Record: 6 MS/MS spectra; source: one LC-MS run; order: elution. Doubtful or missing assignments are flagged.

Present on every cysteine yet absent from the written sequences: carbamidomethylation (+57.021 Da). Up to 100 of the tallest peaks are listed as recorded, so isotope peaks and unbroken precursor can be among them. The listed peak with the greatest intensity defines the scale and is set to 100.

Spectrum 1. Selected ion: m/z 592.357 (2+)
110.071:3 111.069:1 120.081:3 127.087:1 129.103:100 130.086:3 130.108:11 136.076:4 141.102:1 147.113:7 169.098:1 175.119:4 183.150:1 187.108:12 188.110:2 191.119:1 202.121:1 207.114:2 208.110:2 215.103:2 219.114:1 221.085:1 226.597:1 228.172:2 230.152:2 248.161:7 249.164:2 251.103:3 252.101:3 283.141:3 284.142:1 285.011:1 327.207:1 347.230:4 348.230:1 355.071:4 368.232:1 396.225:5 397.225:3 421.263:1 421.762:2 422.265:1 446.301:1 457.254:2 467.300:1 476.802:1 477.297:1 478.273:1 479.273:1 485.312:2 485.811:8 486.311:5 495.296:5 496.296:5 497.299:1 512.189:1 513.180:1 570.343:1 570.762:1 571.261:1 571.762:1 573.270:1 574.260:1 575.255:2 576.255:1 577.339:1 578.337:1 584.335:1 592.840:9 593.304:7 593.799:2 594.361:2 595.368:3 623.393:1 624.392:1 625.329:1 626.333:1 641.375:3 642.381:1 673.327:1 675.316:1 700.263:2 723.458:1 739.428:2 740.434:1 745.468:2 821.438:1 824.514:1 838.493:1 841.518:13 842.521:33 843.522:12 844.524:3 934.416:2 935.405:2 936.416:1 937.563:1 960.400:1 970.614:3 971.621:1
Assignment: DVKPANLVVTK (prob. 99%)
Fragment ions:
y1-H2O+	129.10
y1-NH3+	130.09
y1-H2O+ 13C	130.11
y1+	147.11
a2+	187.11
a2+ 13C	188.11
b2+	215.10
y2-H2O+	230.15
y2+	248.16
y2+ 13C	249.16
y3+	347.23
y3+ 13C	348.23
y8++	421.26
y4+	446.30
y9-NH3++	476.80
y9++	485.31
b6+	625.33
y8+	841.52

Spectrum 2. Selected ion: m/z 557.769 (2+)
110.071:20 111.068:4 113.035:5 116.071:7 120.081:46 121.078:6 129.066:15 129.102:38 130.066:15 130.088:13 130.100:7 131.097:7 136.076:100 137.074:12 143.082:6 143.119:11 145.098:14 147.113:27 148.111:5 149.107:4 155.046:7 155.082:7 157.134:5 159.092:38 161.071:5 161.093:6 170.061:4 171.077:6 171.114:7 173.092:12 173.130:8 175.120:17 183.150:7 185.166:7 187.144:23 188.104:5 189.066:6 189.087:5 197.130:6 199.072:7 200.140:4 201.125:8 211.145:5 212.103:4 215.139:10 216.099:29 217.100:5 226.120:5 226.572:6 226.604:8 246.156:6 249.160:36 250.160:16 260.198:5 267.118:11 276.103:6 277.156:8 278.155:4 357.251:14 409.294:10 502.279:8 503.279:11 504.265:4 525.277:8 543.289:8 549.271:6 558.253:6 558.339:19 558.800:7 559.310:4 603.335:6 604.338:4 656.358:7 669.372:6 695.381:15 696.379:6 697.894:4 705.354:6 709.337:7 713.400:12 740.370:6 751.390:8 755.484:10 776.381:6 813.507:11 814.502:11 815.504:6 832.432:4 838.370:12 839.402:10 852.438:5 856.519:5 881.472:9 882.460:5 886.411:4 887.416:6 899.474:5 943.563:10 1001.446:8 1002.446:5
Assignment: IYEGMCLTK (prob. 95%)
Fragment ions:
y1-H2O+	129.10
y1-NH3+	130.09
imm(Y)	136.08
y1+	147.11
a2+	249.16
b2+	277.16
y6+	709.34
y7+	838.37
y8+	1001.45
y8+ 13C	1002.45

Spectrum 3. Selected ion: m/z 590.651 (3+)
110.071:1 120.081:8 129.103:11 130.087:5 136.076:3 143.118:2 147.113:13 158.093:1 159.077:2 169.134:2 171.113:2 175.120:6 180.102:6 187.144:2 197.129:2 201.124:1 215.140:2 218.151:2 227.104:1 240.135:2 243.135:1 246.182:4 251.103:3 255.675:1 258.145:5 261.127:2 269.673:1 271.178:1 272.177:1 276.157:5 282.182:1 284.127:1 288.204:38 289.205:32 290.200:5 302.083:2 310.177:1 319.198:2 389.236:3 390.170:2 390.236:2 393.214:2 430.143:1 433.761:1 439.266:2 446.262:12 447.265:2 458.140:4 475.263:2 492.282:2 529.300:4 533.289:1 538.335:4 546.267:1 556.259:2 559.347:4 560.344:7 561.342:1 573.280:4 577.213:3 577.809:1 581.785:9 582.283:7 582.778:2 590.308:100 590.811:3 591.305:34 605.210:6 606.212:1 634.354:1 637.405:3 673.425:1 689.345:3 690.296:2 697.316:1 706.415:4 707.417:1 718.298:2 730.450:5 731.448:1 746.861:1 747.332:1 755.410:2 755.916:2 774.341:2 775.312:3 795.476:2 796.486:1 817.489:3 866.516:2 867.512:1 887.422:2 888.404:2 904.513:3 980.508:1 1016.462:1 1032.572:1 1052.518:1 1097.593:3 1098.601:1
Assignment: LM[+15.9949]ELLGPEKVDPADVK (prob. 90%)
Fragment ions:
y1-H2O+	129.10
y1-NH3+	130.09
y1+	147.11
b2-CH4SO+	197.13
y2+	246.18
b2+	261.13
b3+	390.17
y5+	529.30
y11++	577.81
y12++	634.35
b7-CH4SO+	706.42
b7-CH4SO+ 13C	707.42
y14++	755.41
y14++ 13C	755.92
y10+	1097.59
y10+ 13C	1098.60

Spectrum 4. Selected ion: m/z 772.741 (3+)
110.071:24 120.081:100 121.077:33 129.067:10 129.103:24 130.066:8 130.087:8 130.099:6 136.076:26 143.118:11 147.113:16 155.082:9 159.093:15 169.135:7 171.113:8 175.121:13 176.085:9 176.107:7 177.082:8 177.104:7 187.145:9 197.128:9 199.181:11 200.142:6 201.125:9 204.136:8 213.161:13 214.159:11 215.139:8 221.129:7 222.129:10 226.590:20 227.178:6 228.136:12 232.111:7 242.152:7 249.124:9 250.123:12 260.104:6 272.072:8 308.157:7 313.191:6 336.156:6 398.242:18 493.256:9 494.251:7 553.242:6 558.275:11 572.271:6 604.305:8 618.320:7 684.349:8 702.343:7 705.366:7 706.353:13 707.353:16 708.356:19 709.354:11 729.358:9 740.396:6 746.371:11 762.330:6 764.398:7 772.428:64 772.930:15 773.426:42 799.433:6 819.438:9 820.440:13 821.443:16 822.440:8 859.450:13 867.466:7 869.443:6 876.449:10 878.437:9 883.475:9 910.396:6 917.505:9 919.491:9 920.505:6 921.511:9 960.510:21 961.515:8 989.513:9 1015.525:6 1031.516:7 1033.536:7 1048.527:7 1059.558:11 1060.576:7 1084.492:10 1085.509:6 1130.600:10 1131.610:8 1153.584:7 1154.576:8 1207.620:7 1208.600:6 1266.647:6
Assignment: ECVSLLLENGAAVTLQNLDEK (prob. 90%)
Fragment ions:
y1-H2O+	129.10
y2-NH3++	130.07
y1-NH3+	130.09
y1+	147.11
b2-H2O+	272.07
y5+	618.32
b6-H2O+	684.35
b6+	702.34
y6-NH3+	729.36
y6+	746.37
y7+	859.45
y8+	960.51
y8+ 13C	961.52
y9+	1059.56
y10+	1130.60
y10+ 13C	1131.61

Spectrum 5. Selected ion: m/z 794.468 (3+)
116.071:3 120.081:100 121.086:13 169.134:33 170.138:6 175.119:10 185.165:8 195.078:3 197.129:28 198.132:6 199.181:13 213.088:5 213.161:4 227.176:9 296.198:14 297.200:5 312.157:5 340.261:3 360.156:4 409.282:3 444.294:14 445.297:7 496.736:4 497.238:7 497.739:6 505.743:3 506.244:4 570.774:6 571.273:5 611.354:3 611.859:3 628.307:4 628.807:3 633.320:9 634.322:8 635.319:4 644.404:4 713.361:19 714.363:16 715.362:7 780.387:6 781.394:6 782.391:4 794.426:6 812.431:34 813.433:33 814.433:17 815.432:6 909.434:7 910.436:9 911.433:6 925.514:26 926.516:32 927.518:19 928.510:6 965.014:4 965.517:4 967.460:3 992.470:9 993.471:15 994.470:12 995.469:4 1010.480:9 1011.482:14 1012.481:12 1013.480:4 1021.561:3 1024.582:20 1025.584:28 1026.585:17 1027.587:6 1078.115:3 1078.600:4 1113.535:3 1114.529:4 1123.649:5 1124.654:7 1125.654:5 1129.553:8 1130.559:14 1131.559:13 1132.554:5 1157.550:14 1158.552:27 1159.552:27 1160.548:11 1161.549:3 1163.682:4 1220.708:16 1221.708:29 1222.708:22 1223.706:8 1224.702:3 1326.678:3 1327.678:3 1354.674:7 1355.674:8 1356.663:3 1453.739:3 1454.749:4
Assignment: LILLTDVAGILENKEDPSSLIK (prob. 90%)
Fragment ions:
a2+	199.18
b2+	227.18
b3+	340.26
y6+	644.40
y18++	965.01
y18++ 13C	965.52
y19++	1021.56
y20++	1078.12

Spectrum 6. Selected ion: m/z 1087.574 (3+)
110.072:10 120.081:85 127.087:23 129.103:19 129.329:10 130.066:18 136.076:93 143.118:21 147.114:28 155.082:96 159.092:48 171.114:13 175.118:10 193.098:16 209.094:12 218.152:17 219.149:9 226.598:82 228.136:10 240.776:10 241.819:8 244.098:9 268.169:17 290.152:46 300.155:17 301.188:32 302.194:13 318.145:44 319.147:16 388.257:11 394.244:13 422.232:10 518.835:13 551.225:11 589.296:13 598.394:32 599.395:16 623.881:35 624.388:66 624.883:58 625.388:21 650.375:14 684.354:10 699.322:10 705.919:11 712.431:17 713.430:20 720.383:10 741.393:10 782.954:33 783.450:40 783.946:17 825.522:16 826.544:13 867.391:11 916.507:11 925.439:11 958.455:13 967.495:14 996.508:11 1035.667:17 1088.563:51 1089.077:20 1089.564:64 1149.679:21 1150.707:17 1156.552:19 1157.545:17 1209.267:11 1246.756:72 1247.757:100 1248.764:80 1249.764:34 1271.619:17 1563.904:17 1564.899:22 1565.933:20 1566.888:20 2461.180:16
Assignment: EGSFFFGLEAALEGLEPGYPGGPLLNPLGLAK (prob. 45%); or EGSFFFGIEAALEGLEPGYPGGPLLNPLGLAK (prob. 45%)
Leucine and isoleucine cannot be told apart here.
Fragment ions for the first candidate:
imm(F)	120.08
y1-H2O+	129.10
imm(Y)	136.08
y1+	147.11
y2+	218.15
int GPL	268.17
int GLE	300.16
int PGY	318.15
int PGY 13C	319.15
y4+	388.26
y6+	598.39
y6+ 13C	599.40
y13++	623.88
y7+	712.43
y8+	825.52
b8-H2O+	867.39
y10+	1035.67
y12+	1149.68
b11+	1156.55
y13+	1246.76
y13+ 13C	1247.76
y13+ 13C2	1248.76
y13+ 13C3	1249.76
y16+	1563.90
y16+ 13C	1564.90

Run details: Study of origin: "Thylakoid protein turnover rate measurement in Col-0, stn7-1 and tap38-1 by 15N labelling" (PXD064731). Species: Arabidopsis thaliana. Sample details: strain: Col-0; genotype: wild type; treatment: 15N metabolic labelling. Digestion was done with trypsin. Instrument = Orbitrap Exploris 240; fragmentation = HCD.